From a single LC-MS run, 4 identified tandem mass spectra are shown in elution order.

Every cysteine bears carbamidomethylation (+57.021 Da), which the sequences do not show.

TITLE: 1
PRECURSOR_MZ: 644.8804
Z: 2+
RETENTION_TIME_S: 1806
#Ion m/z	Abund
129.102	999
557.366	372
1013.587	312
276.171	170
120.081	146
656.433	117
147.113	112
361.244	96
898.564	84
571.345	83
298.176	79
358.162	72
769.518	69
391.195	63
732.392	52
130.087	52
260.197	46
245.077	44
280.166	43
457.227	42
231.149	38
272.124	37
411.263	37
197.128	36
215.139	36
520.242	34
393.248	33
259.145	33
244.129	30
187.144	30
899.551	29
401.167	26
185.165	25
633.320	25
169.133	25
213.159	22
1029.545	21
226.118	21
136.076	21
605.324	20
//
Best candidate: FKDEIVPVTIK
Match probability: 99%
Close rivals: none
Modifications: none
Precursor mass error: +1.9 ppm
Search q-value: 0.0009
Organism: Pseudoramibacter alactolyticus
Precursor neutral mass: 1287.746 Da
Fragment annotation:
147.11 → y1 +K
260.20 → y2 +I
361.24 → y3 +T
557.37 → y5 +PV
656.43 → y6 +V
769.52 → y7 +I
898.56 → y8 +E
1013.59 → y9 +D
571.35 → y10^2 +K
276.17 → b2 +FK
391.20 → b3 +D
520.24 → b4 +E
633.32 → b5 +I
732.39 → b6 +V
129.10 → y1-18
130.09 → y1-17
259.15 → b2-17
169.13 → int VP-28
185.17 → int IV-28
187.14 → int TI-28
197.13 → int VP
213.16 → int IV
215.14 → int TI
244.13 → int KD
245.08 → int DE
280.17 → int PVT-18
298.18 → int PVT
358.16 → int DEI
411.26 → int PVTI
457.23 → int DEIV
120.08 → imm. F

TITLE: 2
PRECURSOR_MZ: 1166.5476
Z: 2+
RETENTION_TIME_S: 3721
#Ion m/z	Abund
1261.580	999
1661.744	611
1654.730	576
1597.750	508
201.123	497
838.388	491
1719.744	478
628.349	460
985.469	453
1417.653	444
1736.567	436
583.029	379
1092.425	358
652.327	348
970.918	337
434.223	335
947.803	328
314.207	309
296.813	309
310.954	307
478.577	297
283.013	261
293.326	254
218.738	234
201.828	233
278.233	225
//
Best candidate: TVIWNGPM[Oxidation]GVFEFDAFAEGTK
Match probability: 90%
Close rivals: none
Modifications: oxidation on M8
Precursor mass error: -3.2 ppm
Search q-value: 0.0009
Organism: Pseudoramibacter alactolyticus
Precursor neutral mass: 2331.081 Da
Fragment annotation:
434.22 → y4
652.33 → y6 +FA
838.39 → y8 +DA
985.47 → y9 +F
1261.58 → y11 +FE
1417.65 → y13 +GV
1661.74 → y15 +PM[Oxidation]
201.12 → b2 +TV
314.21 → b3 +I
1597.75 → y15-64

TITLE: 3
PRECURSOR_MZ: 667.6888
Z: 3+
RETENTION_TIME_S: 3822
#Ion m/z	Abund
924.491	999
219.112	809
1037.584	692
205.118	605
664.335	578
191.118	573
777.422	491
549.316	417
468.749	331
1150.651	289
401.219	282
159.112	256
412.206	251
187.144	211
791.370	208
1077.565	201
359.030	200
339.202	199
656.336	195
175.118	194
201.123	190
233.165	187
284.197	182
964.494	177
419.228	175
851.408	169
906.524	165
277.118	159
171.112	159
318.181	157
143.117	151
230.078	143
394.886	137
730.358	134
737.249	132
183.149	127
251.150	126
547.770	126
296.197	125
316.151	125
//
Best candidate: DEKHQNVLLFIDNIFR
Match probability: 90%
Close rivals: none
Modifications: none
Precursor mass error: -1.7 ppm
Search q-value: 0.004
Organism: Pseudoramibacter alactolyticus
Precursor neutral mass: 2000.045 Da
Fragment annotation:
175.12 → y1 +R
549.32 → y4 +NIF
664.34 → y5 +D
777.42 → y6 +I
924.49 → y7 +F
1037.58 → y8 +L
1150.65 → y9 +L
851.41 → b7
964.49 → b8 +L
1077.57 → b9 +L

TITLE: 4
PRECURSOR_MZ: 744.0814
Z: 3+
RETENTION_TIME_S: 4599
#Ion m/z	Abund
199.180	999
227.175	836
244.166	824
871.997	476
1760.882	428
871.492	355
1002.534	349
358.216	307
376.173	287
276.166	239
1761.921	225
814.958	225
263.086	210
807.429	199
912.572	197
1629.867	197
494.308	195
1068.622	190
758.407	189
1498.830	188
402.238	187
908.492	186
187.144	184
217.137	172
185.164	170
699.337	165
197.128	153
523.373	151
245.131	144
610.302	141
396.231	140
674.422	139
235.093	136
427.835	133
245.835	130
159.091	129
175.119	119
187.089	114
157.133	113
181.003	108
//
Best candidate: LIMMLLDLDNIRDVIAFPK
Match probability: 90%
Close rivals: none
Modifications: none
Precursor mass error: -1.9 ppm
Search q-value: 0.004
Organism: Pseudoramibacter alactolyticus
Precursor neutral mass: 2229.222 Da
Fragment annotation:
244.17 → y2 +PK
674.42 → y6
758.41 → y13^2
814.96 → y14^2 +L
871.49 → y15^2 +L
1002.53 → y17^2 +MM
227.18 → b2 +LI
358.22 → b3 +M
199.18 → a2
217.14 → int IM-28
235.09 → int MM-28
245.13 → int IM
263.09 → int MM
376.17 → int IMM
872.00 → y15^2 13C

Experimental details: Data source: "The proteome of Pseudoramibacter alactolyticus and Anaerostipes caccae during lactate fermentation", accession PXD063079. Species in the dataset: Anaerostipes caccae and Pseudoramibacter alactolyticus. Sample conditions: material: cells; time: mid-exponential phase. The proteins had been digested by trypsin. Instrument = Q Exactive; fragmentation = HCD.